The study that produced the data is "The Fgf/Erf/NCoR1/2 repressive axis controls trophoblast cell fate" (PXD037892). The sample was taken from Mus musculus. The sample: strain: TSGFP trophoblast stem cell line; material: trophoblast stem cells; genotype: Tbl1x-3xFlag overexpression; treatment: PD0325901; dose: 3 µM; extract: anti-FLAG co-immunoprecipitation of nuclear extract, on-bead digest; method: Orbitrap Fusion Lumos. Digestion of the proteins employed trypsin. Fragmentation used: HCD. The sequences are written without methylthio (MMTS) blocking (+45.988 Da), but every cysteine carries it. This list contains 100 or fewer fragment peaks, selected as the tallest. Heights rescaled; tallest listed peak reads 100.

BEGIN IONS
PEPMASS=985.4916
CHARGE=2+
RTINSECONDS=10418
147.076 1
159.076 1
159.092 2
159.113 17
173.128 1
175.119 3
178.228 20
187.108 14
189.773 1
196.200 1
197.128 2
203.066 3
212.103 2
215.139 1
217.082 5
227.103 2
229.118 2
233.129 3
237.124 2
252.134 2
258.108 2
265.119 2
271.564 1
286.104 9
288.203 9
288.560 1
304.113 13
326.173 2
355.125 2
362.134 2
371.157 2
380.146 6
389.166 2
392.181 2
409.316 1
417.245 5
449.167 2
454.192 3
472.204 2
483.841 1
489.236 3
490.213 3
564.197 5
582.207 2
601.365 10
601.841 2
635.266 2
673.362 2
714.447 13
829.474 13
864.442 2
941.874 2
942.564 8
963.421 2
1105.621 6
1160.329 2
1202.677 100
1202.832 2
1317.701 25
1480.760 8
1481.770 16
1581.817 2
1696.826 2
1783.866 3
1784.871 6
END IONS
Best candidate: SVSDTYDPYLDIALEIR (99%)
Modified residues: none
Matched intensity: 76%
Cleavages seen: 14 of 16
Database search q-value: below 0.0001
From protein: Ubiquitin carboxyl-terminal hydrolase 36 (Usp36, B1AQJ2)
Residues: 260-276
Organism: Mus musculus
Stretches of unproven order: S1-V2, A13-L14
Identified fragments: {"159.113": "a2", "175.119": "y1", "187.108": "b2", "203.066": "int. SD", "217.082": "int. DT", "229.118": "int. LD", "237.124": "int. TY-CO", "265.119": "int. TY", "286.104": "int. SDT-H2O", "288.203": "y2", "304.113": "int. SDT", "362.134": "int. DTY-H2O", "371.157": "b4-H2O", "380.146": "int. DTY", "389.166": "b4", "392.181": "int. YLD", "417.245": "y3", "472.204": "b5-H2O", "489.236": "int. DPYL", "490.213": "b5", "601.365": "y5", "601.841": "y10^2", "635.266": "b6-H2O", "714.447": "y6", "829.474": "y7", "942.564": "y8", "1105.621": "y9", "1202.677": "y10", "1317.701": "y11", "1480.760": "y12", "1581.817": "y13", "1696.826": "y14", "1783.866": "y15"}